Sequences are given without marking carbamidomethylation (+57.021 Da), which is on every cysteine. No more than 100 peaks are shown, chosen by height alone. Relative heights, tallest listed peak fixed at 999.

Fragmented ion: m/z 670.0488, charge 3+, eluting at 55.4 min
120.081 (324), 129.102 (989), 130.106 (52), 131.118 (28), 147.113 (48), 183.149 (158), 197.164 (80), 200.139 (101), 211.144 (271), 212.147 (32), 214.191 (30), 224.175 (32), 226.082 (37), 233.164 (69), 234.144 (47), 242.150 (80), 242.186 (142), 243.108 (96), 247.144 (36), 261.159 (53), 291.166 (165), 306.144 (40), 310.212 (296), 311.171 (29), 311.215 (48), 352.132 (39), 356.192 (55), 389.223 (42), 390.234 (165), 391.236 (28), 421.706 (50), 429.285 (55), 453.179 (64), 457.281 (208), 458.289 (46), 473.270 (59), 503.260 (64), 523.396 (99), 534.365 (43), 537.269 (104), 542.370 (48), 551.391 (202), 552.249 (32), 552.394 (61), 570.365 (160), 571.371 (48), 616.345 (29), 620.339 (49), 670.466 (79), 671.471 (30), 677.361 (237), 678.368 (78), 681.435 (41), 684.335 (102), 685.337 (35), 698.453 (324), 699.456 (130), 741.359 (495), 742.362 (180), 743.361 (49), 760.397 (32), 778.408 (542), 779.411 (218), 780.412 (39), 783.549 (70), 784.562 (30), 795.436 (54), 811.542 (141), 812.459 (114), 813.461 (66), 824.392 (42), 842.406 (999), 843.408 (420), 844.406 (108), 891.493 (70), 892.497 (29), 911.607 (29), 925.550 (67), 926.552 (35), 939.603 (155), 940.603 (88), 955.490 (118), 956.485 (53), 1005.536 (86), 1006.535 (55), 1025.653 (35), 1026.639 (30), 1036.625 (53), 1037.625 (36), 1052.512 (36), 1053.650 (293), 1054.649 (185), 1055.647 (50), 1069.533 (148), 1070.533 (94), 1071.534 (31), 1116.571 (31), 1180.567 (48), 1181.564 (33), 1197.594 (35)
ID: KIPLVFLQNITGFM(+15.99)VGSK (prob. 99%)
Monoisotopic mass: 2007.1227 Da
Precursor error: +0.9 ppm
Intensity explained: 92%
Bonds covered: 14 of 17
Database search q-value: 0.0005
From protein: Propionyl CoA carboxylase beta subunit (lpg1827, Q5ZUH1)
Position in protein: 367-384
Protein's organism: Legionella pneumophila
Residues the ladder does not order: K1-I2, P3-V5
Ion assignments:
F immonium	120.081
y1-H2O	129.102
y1-H2O iso1	130.106
y1	147.113
IP-CO internal	183.149
IP internal	211.144
IP internal iso1	212.147
a2	214.191
b2-H2O	224.175
FL-CO internal	233.164
y2	234.144
LQ internal	242.150
b2	242.186
QN internal	243.108
VF internal	247.144
FL internal	261.159
y3	291.166
TGF internal	306.144
PLV internal	310.212
PLV internal iso1	311.215
GFM(+15.99) internal	352.132
LQN internal	356.192
y4	390.234
y4 iso1	391.236
y8++	421.706
TGFM(+15.99) internal	453.179
PLVF internal	457.281
y5-CH4SO	473.270
FLQN internal	503.260
a5	523.396
b5-NH3	534.365
y5	537.269
b5	551.391
b5 iso1	552.394
PLVFL internal	570.365
PLVFL internal iso1	571.371
y6-CH4SO	620.339
a6	670.466
a6 iso1	671.471
y7-CH4SO	677.361
y7-CH4SO iso1	678.368
b6-NH3	681.435
y6	684.335
y6 iso1	685.337
b6	698.453
b6 iso1	699.456
y7	741.359
y7 iso1	742.362
y7 iso2	743.361
y8-CH4SO	778.408
y8-CH4SO iso1	779.411
y8-CH4SO iso2	780.412
a7	783.549
b7	811.542
y8-H2O	824.392
y8	842.406
y8 iso1	843.408
y8 iso2	844.406
y9-CH4SO	891.493
y9-CH4SO iso1	892.497
a8	911.607
b8	939.603
b8 iso1	940.603
y9	955.490
y9 iso1	956.485
y10-CH4SO	1005.536
y10-CH4SO iso1	1006.535
a9	1025.653
b9-NH3	1036.625
b9-NH3 iso1	1037.625
y10-NH3	1052.512
b9	1053.650
b9 iso1	1054.649
b9 iso2	1055.647
y10	1069.533
y10 iso1	1070.533
y10 iso2	1071.534
y11-NH3	1180.567
y11-NH3 iso1	1181.564
y11	1197.594

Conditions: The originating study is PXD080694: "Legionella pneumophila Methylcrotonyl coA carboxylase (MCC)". The study covers Legionella pneumophila subsp. pneumophila and Legionella pneumophila subsp. pneumophila str. Philadelphia 1. The sample: strain: Philadelphia 1 (ATCC 33152); extract: StrepXT affinity purification, SDS-PAGE gel band. Proteolysis was carried out with trypsin. Acquired on Orbitrap Exploris 240.